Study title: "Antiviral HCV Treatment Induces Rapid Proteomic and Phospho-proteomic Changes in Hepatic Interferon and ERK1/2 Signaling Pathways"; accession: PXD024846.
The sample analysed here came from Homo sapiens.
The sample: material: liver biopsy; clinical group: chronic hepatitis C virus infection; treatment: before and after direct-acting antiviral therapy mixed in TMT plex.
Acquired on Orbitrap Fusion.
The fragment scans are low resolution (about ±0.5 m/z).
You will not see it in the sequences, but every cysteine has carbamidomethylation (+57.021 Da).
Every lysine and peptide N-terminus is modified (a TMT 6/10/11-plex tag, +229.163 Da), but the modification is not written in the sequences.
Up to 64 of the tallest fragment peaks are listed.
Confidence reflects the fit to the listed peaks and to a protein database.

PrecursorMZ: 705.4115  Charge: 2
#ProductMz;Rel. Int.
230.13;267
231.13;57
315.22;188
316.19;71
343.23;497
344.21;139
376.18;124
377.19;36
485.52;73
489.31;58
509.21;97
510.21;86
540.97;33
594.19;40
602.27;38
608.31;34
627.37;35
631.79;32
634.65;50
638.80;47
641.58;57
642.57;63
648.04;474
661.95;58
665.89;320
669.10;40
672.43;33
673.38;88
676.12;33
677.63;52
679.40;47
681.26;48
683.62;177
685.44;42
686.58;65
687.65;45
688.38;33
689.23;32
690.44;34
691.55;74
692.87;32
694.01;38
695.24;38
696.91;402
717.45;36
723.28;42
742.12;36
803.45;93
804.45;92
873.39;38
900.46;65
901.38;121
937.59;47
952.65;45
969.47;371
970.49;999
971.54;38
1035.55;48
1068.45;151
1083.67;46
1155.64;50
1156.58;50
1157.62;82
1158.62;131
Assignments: y1+ +K = 376.18, y2+ +L = 489.31, y3+ +L = 602.27, y5+ +SN = 803.45, y6+ +S[Phospho] = 970.49, b1+ +L = 343.23, y7-H3PO4+ = 969.47, b3-H3PO4+ = 509.21, a1+ = 315.22, y1+ M+1 = 377.19, y6+ M+1 = 971.54
Peptide call: LPS[Phospho]SNLLK (prob. 75%); alternatively PS[Phospho]INSILK (prob. 15%); alternatively LPSS[Phospho]NLLK (prob. 5%)
Precursor neutral mass: 1408.808 Da